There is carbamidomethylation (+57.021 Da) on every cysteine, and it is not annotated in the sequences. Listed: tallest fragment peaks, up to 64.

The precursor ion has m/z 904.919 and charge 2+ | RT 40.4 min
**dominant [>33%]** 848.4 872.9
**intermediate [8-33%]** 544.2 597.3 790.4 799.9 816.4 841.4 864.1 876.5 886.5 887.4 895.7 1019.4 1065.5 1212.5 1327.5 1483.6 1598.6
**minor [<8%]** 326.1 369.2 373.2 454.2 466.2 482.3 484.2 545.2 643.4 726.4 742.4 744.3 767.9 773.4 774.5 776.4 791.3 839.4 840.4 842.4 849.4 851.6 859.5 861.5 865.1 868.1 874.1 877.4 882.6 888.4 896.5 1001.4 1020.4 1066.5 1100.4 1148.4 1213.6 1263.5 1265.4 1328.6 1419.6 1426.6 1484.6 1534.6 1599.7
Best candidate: LPN(+0.98)GVDFCDM(+15.99)VGNVVR
Estimated confidence: firm
Alternative assignments: n/a
Monoisotopic mass: 1807.8233 Da
Share of listed intensity explained: 53%
Backbone bonds with an ion: 11 of 15
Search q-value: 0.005
Identified fragments: 848.4 [y15 2+], 1212.5 [y10], 895.7 [parent-H2O 2+], 790.4 [y7], 1483.6 [y13], 1327.5 [y11], 1019.4 [b9], 799.9 [y14 2+], 1065.5 [y9], 544.2 [y5], 597.3 [b6], 1598.6 [y14], 726.4 [b7-H2O], 1148.4 [b10-H2O], 791.3 [y7 iso1], 1213.6 [y10 iso1], 1419.6 [b13-NH3], 1001.4 [b9-H2O], 326.1 [b3], 643.4 [y6], 1265.4 [b11], 742.4 [y13 2+], 1328.6 [y11 iso1], 482.3 [b5], 1020.4 [b9 iso1], 1426.6 [y12], 1484.6 [y13 iso1], 773.4 [y7-NH3], 545.2 [y5 iso1], 744.3 [b7], 454.2 [a5], 1599.7 [y14 iso1], 1066.5 [y9 iso1], 373.2 [y3]

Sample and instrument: Sample details: run type: standard; material: synthetic tryptic peptide pool. Precursors were fragmented using CID; instrument: Orbitrap Fusion ETD. Fragment tolerance: 0.5 m/z. The sample consists of synthetic peptides.